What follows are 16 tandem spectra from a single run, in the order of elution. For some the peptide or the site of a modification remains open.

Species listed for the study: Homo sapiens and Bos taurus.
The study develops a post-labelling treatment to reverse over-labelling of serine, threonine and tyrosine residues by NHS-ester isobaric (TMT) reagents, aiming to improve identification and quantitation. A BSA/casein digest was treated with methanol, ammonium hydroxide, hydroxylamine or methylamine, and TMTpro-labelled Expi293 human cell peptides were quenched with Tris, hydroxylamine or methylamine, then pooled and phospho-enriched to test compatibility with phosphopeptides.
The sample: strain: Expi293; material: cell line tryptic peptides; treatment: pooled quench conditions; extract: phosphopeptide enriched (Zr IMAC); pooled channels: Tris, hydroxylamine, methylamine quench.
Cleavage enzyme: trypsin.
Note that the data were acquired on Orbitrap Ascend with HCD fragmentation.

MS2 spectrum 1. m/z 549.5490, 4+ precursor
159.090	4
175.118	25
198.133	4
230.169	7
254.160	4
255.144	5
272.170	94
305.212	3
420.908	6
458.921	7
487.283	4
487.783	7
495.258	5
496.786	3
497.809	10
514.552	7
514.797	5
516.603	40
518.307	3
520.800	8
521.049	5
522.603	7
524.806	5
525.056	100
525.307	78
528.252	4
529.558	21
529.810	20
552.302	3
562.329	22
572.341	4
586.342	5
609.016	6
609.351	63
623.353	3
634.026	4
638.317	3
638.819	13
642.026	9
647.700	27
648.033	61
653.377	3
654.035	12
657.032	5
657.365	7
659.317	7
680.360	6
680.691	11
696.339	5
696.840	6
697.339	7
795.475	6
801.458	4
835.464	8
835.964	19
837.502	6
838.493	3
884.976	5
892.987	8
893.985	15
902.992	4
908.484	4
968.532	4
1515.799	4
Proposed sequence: (+304.21)-GAK(+304.21)EEHGGLIRS(+79.97)PR
Probability: 0.99
Runners-up: none in contention
Observed mass: 2194.167 Da
Annotated peaks: 175.118 = y1, 272.170 = y2, 497.809 = b4^2, 562.329 = b5^2, 420.908 = b6^3, 458.921 = b8^3, 586.342 = b11^3, 254.160 = y2-18, 255.144 = y2-17, 837.502 = y8-98, 487.783 = y9-98^2, 528.252 = y9-17^2, 552.302 = y10-98^2, 525.056 = prec-98^4, 305.212 = intact tag, 525.307 = prec-98^4+i

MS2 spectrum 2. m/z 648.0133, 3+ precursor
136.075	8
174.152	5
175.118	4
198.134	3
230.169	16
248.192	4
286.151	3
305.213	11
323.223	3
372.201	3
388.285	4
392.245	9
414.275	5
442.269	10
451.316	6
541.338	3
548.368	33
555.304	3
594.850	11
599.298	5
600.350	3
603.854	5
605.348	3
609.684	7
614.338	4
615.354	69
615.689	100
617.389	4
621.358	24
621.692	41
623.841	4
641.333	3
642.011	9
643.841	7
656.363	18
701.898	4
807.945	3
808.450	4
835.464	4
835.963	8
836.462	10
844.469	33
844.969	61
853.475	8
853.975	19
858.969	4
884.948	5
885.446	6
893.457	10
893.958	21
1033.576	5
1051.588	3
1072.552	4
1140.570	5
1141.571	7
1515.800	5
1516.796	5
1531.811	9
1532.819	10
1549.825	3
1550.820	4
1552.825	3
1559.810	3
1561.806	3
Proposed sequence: (+304.21)-HVDSLSQRS(+79.97)PK(+304.21)
Probability: 0.95
Runners-up: none in contention
Observed mass: 1941.018 Da
Annotated peaks: 451.316 = y1, 548.368 = y2, 643.841 = y8^2, 442.269 = b1, 541.338 = b2, 656.363 = b3, 372.201 = b4^2, 614.338 = b8^2, 617.389 = y3-98, 594.850 = y8-98^2, 701.898 = y10-98^2, 414.275 = a1, 615.354 = prec-98^3, 642.011 = prec-18^3, 305.213 = intact tag, 615.689 = prec-98^3+i

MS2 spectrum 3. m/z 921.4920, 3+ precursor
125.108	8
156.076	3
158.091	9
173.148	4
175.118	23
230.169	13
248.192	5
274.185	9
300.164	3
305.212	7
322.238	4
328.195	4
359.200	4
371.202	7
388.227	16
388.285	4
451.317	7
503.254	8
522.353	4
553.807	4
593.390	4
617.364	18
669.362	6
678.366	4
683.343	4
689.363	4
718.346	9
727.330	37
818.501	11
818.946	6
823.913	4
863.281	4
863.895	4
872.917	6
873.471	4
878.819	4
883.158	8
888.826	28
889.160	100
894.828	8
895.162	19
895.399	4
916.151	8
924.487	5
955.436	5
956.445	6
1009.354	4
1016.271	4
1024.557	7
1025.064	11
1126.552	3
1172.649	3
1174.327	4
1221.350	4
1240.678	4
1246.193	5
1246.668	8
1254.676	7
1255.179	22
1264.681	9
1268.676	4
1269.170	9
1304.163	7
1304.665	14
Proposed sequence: (+304.21)-RSS(+79.97)PSARPPDVPGQQPQAAK(+304.21)
Probability: 0.75
Runners-up: (+304.21)-RS(+79.97)SPSARPPDVPGQQPQAAK(+304.21) 0.10
The site of the modification is ambiguous.
Observed mass: 2761.454 Da
Annotated peaks under the best match: 451.317 = y1, 522.353 = y2, 593.390 = y3, 818.501 = y5, 818.946 = y13^2, 1024.557 = y17^2, 1126.552 = b7, 718.346 = b10^2, 617.364 = b3-98, 669.362 = b10-98^2, 888.826 = prec-98^3, 305.212 = intact tag, 1025.064 = y17^2+i

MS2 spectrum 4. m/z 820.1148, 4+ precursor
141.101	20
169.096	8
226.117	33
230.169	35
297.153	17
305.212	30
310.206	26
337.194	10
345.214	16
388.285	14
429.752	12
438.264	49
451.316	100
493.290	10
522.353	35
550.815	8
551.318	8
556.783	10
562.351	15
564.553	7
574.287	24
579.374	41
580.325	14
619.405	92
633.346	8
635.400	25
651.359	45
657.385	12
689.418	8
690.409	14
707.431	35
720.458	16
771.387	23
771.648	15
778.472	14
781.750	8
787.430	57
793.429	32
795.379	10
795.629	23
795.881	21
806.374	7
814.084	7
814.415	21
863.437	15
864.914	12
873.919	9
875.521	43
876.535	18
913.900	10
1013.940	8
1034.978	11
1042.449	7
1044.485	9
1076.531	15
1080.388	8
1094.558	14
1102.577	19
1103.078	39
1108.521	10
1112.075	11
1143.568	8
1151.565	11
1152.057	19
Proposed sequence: (+304.21)-RRAS(+79.97)WAS(+79.97)ENGETDAEGTQM(+15.99)TPAK(+304.21)
Probability: 0.40
Runners-up: (+304.21)-RRAS(+79.97)WASENGET(+79.97)DAEGTQM(+15.99)TPAK(+304.21) 0.35; (+304.21)-RRASWAS(+79.97)ENGET(+79.97)DAEGTQM(+15.99)TPAK(+304.21) 0.10
The site of the modification is ambiguous.
Observed mass: 3276.430 Da
Annotated peaks under the best match: 451.316 = y1, 522.353 = y2, 619.405 = y3, 310.206 = y3^2, 720.458 = y4, 556.783 = b6^2, 1094.558 = b6-18, 913.900 = b13-98^2, 1013.940 = b15-98^2, 1042.449 = b16-98^2, 795.629 = prec-98^4, 305.212 = intact tag, 795.881 = prec-98^4+i

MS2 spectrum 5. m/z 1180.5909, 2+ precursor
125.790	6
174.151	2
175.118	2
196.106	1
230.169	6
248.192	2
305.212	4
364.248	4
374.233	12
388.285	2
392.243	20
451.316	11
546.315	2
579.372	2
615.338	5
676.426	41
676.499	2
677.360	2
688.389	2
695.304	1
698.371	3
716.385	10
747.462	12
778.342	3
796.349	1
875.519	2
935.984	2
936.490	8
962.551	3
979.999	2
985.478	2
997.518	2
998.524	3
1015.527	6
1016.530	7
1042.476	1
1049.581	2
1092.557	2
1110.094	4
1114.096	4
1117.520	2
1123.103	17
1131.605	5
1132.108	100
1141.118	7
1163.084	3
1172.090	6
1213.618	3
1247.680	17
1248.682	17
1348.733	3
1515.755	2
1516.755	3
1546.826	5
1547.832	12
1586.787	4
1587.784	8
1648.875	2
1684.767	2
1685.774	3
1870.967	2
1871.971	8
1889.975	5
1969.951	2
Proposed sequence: (+304.21)-SPGS(+79.97)TPTTPTSSQAPQK(+304.21)
Probability: 0.80
Runners-up: (+304.21)-SPGST(+79.97)PTTPTSSQAPQK(+304.21) 0.20
The site of the modification is ambiguous.
Observed mass: 2359.167 Da
Annotated peaks under the best match: 451.316 = y1, 579.372 = y2, 676.426 = y3, 747.462 = y4, 875.519 = y5, 962.551 = y6, 1049.581 = y7, 1247.680 = y9, 1348.733 = y10, 1546.826 = y12, 392.243 = b1, 546.315 = b3, 1684.767 = b14, 1870.967 = y16-98, 935.984 = y16-98^2, 615.338 = b4-98, 695.304 = b4-18, 716.385 = b5-98, 796.349 = b5-18, 1015.527 = b8-98, 1213.618 = b10-98, 1515.755 = b13-98, 1586.787 = b14-98, 364.248 = a1, 1131.605 = prec-98^2, 1172.090 = prec-17^2, 305.212 = intact tag, 1016.530 = b8-98+i, 1248.682 = y9+i, 1516.755 = b13-98+i, 1685.774 = b14+i

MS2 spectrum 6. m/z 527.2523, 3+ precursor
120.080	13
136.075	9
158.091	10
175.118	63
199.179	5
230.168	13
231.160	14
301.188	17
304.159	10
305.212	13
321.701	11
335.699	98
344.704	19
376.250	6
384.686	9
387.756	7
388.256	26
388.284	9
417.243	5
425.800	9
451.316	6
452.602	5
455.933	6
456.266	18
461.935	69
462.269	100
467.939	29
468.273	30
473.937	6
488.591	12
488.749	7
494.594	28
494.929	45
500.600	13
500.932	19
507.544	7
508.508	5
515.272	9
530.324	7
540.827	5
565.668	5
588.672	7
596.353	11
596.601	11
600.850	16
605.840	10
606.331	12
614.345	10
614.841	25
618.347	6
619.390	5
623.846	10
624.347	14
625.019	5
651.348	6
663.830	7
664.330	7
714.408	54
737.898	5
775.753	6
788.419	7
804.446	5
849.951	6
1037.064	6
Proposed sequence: (+304.21)-RAS(+79.97)S(+79.97)PSLIER
Probability: 0.98
Runners-up: none in contention
Observed mass: 1578.735 Da
Annotated peaks: 175.118 = y1, 304.159 = y2, 417.243 = y3, 530.324 = y4, 714.408 = y6, 231.160 = b1^2, 158.091 = y1-17, 301.188 = b3-98^2, 384.686 = b4-98^2, 494.594 = prec-98^3, 305.212 = intact tag, 494.929 = prec-98^3+i

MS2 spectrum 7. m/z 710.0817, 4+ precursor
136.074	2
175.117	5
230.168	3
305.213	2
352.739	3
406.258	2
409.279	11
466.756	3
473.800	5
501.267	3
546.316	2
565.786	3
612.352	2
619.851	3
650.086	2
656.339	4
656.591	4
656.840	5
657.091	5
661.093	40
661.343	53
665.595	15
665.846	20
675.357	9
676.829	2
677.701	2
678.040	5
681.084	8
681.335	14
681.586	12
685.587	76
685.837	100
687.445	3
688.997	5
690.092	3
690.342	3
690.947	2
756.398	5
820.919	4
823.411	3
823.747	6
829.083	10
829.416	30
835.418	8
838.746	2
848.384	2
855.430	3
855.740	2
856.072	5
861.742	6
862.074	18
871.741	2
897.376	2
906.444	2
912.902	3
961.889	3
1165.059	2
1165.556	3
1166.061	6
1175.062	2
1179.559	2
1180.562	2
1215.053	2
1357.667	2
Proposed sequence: (+304.21)-TAS(+79.97)ETRS(+79.97)EGSEYEEIPK(+304.21)R
Probability: 0.85
Runners-up: (+304.21)-TASET(+79.97)RS(+79.97)EGSEYEEIPK(+304.21)R 0.05
The site of the modification is ambiguous.
Observed mass: 2836.298 Da
Annotated peaks under the best match: 175.117 = y1, 352.739 = y3^2, 409.279 = y4^2, 473.800 = y5^2, 619.851 = y7^2, 756.398 = y10^2, 820.919 = y11^2, 688.997 = y14^3, 406.258 = b1, 687.445 = y3-17, 855.430 = y12-98^2, 546.316 = b3-98, 675.357 = b4-98, 466.756 = b6-98^2, 897.376 = b13-98^2, 961.889 = b14-98^2, 685.587 = prec-98^4, 136.074 = immonium Y, 305.213 = intact tag, 685.837 = prec-98^4+i

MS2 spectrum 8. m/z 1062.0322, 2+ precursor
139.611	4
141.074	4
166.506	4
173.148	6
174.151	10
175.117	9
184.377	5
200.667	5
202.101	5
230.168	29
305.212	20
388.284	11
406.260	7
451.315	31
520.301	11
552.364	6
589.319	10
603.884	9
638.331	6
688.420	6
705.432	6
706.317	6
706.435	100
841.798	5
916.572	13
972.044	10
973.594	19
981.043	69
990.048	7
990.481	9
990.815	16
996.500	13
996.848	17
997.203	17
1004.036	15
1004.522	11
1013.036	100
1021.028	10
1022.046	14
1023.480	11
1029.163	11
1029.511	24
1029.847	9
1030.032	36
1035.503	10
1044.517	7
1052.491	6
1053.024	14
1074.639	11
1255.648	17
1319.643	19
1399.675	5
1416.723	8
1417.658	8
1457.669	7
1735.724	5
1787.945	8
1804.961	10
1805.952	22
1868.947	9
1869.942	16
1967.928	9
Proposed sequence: (+304.21)-TNS(+79.97)M(+15.99)GSATGPLPGTK(+304.21)
Probability: 0.80
Runners-up: (+304.21)-TNSM(+15.99)GS(+79.97)ATGPLPGTK(+304.21) 0.15
The site of the modification is ambiguous.
Observed mass: 2122.050 Da
Annotated peaks under the best match: 451.315 = y1, 552.364 = y2, 706.435 = y4, 916.572 = y6, 973.594 = y7, 1074.639 = y8, 406.260 = b1, 520.301 = b2, 688.420 = y4-18, 589.319 = b3-98, 1052.491 = b8-98, 1319.643 = b11-98, 1013.036 = prec-98^2, 1030.032 = prec-64^2, 1053.024 = prec-18^2, 305.212 = intact tag

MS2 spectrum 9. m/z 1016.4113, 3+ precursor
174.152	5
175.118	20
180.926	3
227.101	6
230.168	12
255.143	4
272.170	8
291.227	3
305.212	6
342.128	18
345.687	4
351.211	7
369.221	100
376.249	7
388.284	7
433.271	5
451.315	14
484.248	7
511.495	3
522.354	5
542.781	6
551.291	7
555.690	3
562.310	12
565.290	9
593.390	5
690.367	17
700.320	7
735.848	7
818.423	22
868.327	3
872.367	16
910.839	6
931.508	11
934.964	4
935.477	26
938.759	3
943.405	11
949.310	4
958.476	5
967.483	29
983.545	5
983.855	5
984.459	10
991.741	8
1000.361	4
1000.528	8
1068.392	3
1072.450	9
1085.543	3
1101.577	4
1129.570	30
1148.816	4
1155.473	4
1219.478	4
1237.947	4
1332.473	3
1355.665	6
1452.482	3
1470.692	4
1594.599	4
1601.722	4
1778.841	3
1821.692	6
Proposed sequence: (+304.21)-AGEQQLS(+79.97)EPEDMEM(+15.99)EAGDTDDPPR
Probability: 0.99
Runners-up: none in contention
Observed mass: 3046.212 Da
Annotated peaks: 175.118 = y1, 272.170 = y2, 369.221 = y3, 484.248 = y4, 700.320 = y6, 872.367 = y8, 943.405 = y9, 1072.450 = y10, 1219.478 = y11, 1594.599 = y14, 910.839 = y16^2, 376.249 = b1, 433.271 = b2, 562.310 = b3, 690.367 = b4, 818.423 = b5, 931.508 = b6, 255.143 = y2-17, 351.211 = y3-18, 1000.528 = b7-98, 1129.570 = b8-98, 1355.665 = b10-98, 1470.692 = b11-98, 1601.722 = b12-98, 227.101 = int. EP, 342.128 = int. PED, 305.212 = intact tag

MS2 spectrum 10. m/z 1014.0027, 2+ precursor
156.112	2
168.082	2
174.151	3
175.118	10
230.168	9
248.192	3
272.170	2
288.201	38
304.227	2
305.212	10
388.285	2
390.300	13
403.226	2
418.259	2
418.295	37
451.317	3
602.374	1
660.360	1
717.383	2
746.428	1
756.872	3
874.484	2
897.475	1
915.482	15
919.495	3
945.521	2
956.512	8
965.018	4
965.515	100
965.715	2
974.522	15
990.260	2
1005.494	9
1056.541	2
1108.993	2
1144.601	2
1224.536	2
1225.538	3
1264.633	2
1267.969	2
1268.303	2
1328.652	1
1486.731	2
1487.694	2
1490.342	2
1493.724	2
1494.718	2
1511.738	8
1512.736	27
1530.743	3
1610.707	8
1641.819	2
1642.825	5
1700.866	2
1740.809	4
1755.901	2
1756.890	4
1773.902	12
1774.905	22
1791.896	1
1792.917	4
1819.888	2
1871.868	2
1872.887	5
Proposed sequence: (+304.21)-LPSGSGAAS(+79.97)PTGSAVDIR
Probability: 0.99
Runners-up: none in contention
Observed mass: 2025.991 Da
Annotated peaks: 175.118 = y1, 288.201 = y2, 403.226 = y3, 660.360 = y6, 717.383 = y7, 915.482 = y9, 418.295 = b1, 602.374 = b3, 746.428 = b5, 874.484 = b7, 945.521 = b8, 897.475 = y9-18, 1511.738 = y17-98, 1641.819 = b16-98, 390.300 = a1, 965.018 = prec-98^2, 1005.494 = prec-17^2, 305.212 = intact tag

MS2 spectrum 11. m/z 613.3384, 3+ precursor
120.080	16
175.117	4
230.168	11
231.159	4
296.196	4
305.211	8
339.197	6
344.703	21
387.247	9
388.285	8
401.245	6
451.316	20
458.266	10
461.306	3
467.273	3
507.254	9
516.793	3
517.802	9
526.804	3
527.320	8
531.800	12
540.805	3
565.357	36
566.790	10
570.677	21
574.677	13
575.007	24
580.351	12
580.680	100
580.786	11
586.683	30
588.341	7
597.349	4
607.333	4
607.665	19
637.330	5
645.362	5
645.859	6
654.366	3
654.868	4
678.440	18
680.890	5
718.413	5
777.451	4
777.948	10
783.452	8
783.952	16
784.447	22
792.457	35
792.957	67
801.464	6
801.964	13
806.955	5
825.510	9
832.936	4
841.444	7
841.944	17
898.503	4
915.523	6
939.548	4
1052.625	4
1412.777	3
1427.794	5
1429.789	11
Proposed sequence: (+304.21)-RASS(+79.97)LNFLNK(+304.21)
Probability: 0.75
Runners-up: (+304.21)-RAS(+79.97)SLNFLNK(+304.21) 0.25
The site of the modification is ambiguous.
Observed mass: 1836.993 Da
Annotated peaks under the best match: 451.316 = y1, 565.357 = y2, 678.440 = y3, 825.510 = y4, 939.548 = y5, 1052.625 = y6, 231.159 = b1^2, 507.254 = b6^2, 580.786 = b7^2, 637.330 = b8^2, 344.703 = b4-98^2, 401.245 = b5-98^2, 915.523 = b6-98, 458.266 = b6-98^2, 531.800 = b7-98^2, 588.341 = b8-98^2, 645.362 = b9-98^2, 580.680 = prec-98^3, 607.333 = prec-18^3, 607.665 = prec-17^3, 120.080 = immonium F, 305.211 = intact tag, 645.859 = b9-98^2+i

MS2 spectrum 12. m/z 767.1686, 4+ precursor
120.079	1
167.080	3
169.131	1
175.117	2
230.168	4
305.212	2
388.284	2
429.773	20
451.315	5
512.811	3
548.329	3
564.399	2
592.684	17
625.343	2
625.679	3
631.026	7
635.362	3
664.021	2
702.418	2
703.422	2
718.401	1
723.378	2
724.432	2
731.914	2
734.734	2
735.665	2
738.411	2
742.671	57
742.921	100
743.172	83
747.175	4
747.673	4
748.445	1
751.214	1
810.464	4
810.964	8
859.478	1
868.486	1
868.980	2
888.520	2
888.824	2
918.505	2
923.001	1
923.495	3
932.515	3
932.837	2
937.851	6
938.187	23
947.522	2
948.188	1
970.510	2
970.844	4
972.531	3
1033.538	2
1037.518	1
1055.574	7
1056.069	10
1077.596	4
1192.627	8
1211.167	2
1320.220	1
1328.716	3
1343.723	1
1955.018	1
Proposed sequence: (+304.21)-SGVSITIDDPVRTAQVPS(+79.97)PPRGK(+304.21)
Probability: 0.90
Runners-up: none in contention
Observed mass: 3064.645 Da
Annotated peaks: 451.315 = y1, 429.773 = y5^2, 625.343 = y14^3, 548.329 = b3, 635.362 = b4, 748.445 = b5, 1077.596 = b8, 1192.627 = b9, 923.001 = b15^2, 972.531 = b16^2, 512.811 = y7-98^2, 888.520 = y14-98^2, 1055.574 = b18-98^2, 742.671 = prec-98^4, 305.212 = intact tag, 625.679 = y14^3+i, 742.921 = prec-98^4+i, 743.172 = prec-98^4+2i, 1056.069 = b18-98^2+i

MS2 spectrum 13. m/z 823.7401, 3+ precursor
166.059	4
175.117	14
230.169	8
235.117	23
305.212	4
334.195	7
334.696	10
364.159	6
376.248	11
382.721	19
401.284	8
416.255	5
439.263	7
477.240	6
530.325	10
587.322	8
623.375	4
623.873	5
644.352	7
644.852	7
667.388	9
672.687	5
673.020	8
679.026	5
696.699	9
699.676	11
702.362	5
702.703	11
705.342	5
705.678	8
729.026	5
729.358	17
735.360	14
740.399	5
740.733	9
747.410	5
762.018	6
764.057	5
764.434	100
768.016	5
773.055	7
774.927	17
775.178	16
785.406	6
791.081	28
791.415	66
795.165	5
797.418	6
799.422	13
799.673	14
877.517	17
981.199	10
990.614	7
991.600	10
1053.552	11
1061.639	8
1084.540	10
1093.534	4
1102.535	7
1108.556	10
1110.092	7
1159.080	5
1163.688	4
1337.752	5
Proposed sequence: (+304.21)-RFPEAEALS(+79.97)PEQAAHYLR
Probability: 0.60
Runners-up: none in contention
Observed mass: 2468.198 Da
Annotated peaks: 175.117 = y1, 1084.540 = y9, 644.352 = b9-98^2, 791.081 = prec-98^3, 305.212 = intact tag, 644.852 = b9-98^2+i, 791.415 = prec-98^3+i

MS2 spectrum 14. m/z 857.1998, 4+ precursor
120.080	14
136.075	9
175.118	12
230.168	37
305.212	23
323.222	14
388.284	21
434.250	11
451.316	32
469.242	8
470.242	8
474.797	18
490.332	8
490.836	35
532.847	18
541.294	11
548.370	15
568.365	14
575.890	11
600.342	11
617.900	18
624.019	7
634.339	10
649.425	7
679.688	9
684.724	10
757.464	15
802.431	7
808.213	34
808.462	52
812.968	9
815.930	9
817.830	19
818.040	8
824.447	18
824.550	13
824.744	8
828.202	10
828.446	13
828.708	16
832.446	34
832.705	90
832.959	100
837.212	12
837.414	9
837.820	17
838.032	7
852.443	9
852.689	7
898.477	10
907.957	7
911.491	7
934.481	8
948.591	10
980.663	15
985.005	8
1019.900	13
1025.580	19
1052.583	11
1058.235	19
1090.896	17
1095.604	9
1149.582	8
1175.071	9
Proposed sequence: (+304.21)-K(+304.21)VVEAVNS(+79.97)DS(+79.97)DSEFGIPK(+304.21)K(+304.21)
Probability: 0.95
Runners-up: none in contention
Observed mass: 3424.770 Da
Annotated peaks: 451.316 = y1, 980.663 = y3, 490.836 = y3^2, 575.890 = y5^2, 649.425 = y6^2, 757.464 = y8^2, 898.477 = y10^2, 532.847 = b4^2, 568.365 = b5^2, 617.900 = b6^2, 815.930 = b9^2, 907.957 = b11-98^2, 832.705 = prec-98^4, 852.689 = prec-18^4, 120.080 = immonium F, 305.212 = intact tag, 832.959 = prec-98^4+i

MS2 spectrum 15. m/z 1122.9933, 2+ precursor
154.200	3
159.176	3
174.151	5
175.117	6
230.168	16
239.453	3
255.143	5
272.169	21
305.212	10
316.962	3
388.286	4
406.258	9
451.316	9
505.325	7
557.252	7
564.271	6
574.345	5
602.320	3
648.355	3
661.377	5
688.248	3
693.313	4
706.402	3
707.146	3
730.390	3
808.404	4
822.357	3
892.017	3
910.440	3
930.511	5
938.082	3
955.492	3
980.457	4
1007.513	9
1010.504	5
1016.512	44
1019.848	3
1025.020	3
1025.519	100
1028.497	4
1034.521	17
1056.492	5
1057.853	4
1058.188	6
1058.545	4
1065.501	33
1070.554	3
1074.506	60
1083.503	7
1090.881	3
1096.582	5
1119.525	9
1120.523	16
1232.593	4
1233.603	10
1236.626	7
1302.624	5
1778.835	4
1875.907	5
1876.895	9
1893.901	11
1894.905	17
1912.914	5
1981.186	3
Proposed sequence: (+304.21)-TVS(+79.97)SSS(+79.97)LPSLEEYEPR
Probability: 0.45
Runners-up: (+304.21)-TVS(+79.97)SS(+79.97)SLPSLEEYEPR 0.25; (+304.21)-TVSS(+79.97)SS(+79.97)LPSLEEYEPR 0.10; (+304.21)-TVSS(+79.97)S(+79.97)SLPSLEEYEPR 0.05
The site of the modification is ambiguous.
Observed mass: 2243.972 Da
Annotated peaks under the best match: 175.117 = y1, 272.169 = y2, 564.271 = y4, 693.313 = y5, 822.357 = y6, 1119.525 = y9, 1232.593 = y10, 406.258 = b1, 505.325 = b2, 255.143 = y2-17, 574.345 = b3-98, 661.377 = b4-98, 1028.497 = b7-98, 305.212 = intact tag

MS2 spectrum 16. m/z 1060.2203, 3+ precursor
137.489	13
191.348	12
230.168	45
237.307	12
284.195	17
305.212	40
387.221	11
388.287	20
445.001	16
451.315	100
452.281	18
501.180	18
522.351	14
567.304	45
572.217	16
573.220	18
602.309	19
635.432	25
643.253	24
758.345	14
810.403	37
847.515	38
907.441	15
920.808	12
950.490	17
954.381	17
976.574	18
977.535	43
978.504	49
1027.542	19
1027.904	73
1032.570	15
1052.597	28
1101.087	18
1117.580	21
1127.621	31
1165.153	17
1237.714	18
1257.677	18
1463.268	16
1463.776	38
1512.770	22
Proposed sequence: (+304.21)-FDWGPAPPTTFK(+304.21)PNS(+79.97)PDLAK(+304.21)
Probability: 0.90
Runners-up: none in contention
Observed mass: 3177.639 Da
Annotated peaks: 451.315 = y1, 522.351 = y2, 635.432 = y3, 847.515 = y5, 1101.087 = y14^2, 452.281 = b1, 567.304 = b2, 810.403 = b4, 978.504 = b6, 977.535 = b12^2, 1127.621 = y8-98, 1257.677 = y18-98^2, 1117.580 = b15-98^2, 950.490 = a6, 976.574 = int. PPTTFK(+304.21), 305.212 = intact tag